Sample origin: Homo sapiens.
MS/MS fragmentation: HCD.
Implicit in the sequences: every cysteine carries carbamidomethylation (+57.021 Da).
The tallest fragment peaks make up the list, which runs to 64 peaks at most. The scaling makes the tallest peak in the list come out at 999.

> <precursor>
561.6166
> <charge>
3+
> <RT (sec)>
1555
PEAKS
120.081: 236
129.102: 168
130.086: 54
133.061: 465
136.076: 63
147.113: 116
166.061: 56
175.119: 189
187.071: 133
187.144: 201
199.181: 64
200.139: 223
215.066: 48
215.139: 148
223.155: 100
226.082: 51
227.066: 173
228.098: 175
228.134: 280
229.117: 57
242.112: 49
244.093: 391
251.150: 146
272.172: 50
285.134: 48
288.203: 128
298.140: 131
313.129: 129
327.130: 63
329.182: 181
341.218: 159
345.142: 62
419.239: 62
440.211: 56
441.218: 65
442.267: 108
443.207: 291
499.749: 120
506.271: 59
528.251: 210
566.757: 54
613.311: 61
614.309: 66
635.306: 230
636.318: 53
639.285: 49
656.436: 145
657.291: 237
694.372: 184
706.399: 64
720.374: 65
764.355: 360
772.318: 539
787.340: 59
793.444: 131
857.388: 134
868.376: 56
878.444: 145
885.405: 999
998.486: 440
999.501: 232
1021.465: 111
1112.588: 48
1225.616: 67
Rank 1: DQTINLILDESHER (confident)
Modifications: none
Calculated monoisotopic mass: 1681.8271 Da
Precursor error: +0.5 ppm
Intensity explained: 55%
Bonds covered: 10 of 13
From protein: U6 snRNA-associated Sm-like protein LSm8 (LSM8, O95777)
Position in protein: 31-44
Protein's organism: Homo sapiens
Stretches of unproven order: D1-Q2, N5-L6, H12-E13
Fragment matches:
y1 175.119
y3 441.218
y4 528.251
y5 657.291
y6 772.318
y7 885.405
y7^2 443.207
y8 998.486
y8^2 499.749
y10 1225.616
y10^2 613.311
y12^2 720.374
b2 244.093
b3 345.142
y5-18 639.285
y7-17 868.376
b2-18 226.082
b2-17 227.066
b3-18 327.130
b4-18 440.211
internal TI-28 187.144
internal IN-28 200.139
internal TI 215.139
internal IN 228.134
internal LD 229.117
internal TIN 329.182
internal INL 341.218
internal TINL 442.267